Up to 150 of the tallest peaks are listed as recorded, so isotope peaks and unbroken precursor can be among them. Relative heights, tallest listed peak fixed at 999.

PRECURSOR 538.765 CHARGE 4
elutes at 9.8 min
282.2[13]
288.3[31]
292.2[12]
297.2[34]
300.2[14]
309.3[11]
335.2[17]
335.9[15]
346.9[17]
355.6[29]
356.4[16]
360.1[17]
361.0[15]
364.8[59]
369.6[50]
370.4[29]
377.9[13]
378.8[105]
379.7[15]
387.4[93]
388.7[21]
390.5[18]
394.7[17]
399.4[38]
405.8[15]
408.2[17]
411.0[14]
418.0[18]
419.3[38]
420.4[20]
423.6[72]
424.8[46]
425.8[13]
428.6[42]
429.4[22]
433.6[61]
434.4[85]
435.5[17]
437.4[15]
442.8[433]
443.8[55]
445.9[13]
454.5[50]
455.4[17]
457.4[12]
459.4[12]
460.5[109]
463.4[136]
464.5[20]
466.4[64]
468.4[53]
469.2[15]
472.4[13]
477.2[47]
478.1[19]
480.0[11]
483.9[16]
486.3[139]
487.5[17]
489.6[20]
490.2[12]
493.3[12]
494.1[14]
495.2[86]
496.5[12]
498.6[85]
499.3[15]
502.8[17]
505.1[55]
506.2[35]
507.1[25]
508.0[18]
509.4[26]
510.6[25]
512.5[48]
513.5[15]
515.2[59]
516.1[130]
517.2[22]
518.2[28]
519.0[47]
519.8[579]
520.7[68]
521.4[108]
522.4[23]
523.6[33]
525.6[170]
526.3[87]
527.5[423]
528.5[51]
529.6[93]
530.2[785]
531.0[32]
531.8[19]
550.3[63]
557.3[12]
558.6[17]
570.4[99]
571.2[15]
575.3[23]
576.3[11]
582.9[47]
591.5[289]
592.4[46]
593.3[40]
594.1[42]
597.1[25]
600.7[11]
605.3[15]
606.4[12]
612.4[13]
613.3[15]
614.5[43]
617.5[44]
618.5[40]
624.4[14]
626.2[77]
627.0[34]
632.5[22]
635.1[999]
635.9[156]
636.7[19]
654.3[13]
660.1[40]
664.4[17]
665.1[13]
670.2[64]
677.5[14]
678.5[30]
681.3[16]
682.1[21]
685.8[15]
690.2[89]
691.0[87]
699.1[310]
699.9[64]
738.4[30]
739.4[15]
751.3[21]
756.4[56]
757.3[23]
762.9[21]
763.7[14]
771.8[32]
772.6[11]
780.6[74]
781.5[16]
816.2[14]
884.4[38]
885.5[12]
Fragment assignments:
y2+: 288.3
y7++: 463.4
y9++: 591.5
y10++: 635.1
y11++: 699.1
b7+: 756.4
b7++: 378.8
b8+: 884.4
b8++: 442.8
b9++: 486.3
b15+++: 570.4
y8++ or b14+++: 527.5
b7+ isotope: 757.3
b8+ isotope: 885.5
Possible sequences: {"SGHHSSYQSQQQQPQRLR": 0.99}
Modified residues: none; Chemical formula: C88H138N34O30; Bonds covered: 6 of 17; Source protein: COP1 (CHLRE_02g085050v5, A0A141CN33); Location: 190-207; Taxon: Chlamydomonas reinhardtii

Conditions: The sample derives from Chlamydomonas reinhardtii. The study asks how light perception is linked to qE photoprotection in Chlamydomonas reinhardtii, focusing on the CONSTANS/NF-Y transcriptional complex and its regulation by the SPA1/COP1 E3 ubiquitin ligase. This run is a co-immunoprecipitation of UVR8–Venus–3xFLAG from UV-treated cells; an SDS-PAGE band was analysed by LC-MS/MS to identify interactors such as COP1 and SPA1. Experimental condition: strain: DSR1-comp15 (uvr8 complemented with UVR8-Venus-3xFLAG); genotype: uvr8 mutant expressing UVR8-Venus-3xFLAG; material: cells; treatment: UV light; time: 1 h; extract: FLAG co-immunoprecipitate, in-gel tryptic digest. The enzyme used for digestion was trypsin. Fragmentation: CID; instrument: LTQ Orbitrap. Fragment m/z values are accurate only to about 0.5.